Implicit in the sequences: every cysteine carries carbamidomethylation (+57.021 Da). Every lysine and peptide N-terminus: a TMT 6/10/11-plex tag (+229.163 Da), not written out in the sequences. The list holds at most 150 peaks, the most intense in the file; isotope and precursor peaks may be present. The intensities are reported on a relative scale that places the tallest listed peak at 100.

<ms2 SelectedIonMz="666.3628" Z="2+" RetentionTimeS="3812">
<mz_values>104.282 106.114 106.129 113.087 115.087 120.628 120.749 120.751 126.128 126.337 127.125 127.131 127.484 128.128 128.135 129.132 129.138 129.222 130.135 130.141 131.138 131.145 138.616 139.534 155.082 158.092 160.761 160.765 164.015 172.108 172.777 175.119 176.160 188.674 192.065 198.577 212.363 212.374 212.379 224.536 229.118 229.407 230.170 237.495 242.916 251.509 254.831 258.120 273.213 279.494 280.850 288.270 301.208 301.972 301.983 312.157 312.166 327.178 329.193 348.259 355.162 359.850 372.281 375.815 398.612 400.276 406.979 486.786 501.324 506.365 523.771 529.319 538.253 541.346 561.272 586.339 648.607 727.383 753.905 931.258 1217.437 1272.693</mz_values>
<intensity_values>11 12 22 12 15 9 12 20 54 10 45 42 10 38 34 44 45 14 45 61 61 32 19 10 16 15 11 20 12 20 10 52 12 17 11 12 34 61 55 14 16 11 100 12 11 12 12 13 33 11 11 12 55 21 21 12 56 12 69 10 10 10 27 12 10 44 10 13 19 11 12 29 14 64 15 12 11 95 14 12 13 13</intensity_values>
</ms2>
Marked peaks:
126.128,reporter ion
127.125,reporter ion
127.131,reporter ion
128.128,reporter ion
128.135,reporter ion
129.132,reporter ion
129.138,reporter ion
130.135,reporter ion
130.141,reporter ion
131.138,reporter ion
131.145,reporter ion
158.092,y1-NH3
175.119,y1
230.170,whole tag
273.213,a1
301.208,b1
312.166,y3-NH3
329.193,y3
372.281,a2
400.276,b2
501.324,a3
529.319,b3
541.346,y5
727.383,b5-CH4SO
Proposed peptide: AVEM[+15.9949]DIVPGR 98%
Elemental formula: C54[13C]4H99N14[15N]O18S
Calculated mass: 1330.7118 Da
Mass error: -0.5 ppm
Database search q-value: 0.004
Species: Drosophila melanogaster

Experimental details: Species sampled: Drosophila melanogaster. Recorded for this sample: material: whole embryos; time: 3-5 h after egg laying (post-MZT); extract: iPOND streptavidin pull-down of EdU-labelled nascent chromatin; multiplexed conditions: EdU pulse and thymidine chase replicates. The protease here was trypsin. Fragmentation = HCD.